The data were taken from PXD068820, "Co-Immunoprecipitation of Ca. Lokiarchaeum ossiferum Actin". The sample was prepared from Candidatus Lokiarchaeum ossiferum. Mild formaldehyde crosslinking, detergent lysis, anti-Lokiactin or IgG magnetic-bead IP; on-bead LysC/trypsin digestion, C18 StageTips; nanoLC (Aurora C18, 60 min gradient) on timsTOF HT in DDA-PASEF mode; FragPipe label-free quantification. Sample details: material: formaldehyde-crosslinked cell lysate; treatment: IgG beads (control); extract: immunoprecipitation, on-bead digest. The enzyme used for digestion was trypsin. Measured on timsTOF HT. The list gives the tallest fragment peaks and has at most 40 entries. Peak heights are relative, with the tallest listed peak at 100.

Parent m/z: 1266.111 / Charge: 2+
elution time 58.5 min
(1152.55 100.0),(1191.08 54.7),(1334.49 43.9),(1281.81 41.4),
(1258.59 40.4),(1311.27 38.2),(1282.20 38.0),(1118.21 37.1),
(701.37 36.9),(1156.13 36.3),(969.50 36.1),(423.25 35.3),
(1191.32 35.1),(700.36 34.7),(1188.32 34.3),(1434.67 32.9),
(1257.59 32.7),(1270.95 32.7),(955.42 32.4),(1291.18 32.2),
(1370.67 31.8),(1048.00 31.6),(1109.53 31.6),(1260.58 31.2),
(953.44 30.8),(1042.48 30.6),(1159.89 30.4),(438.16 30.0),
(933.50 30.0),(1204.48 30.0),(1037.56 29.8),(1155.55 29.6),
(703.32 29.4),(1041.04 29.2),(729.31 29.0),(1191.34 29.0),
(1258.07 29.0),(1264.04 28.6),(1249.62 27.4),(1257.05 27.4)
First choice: NISPEDSYINGLMNPSVGGYLYK
P(correct): 0.60
Explained peaks:
y21²⁺ 1152.55
y6 700.36
b13 1434.67
prec-NH3²⁺ 1257.59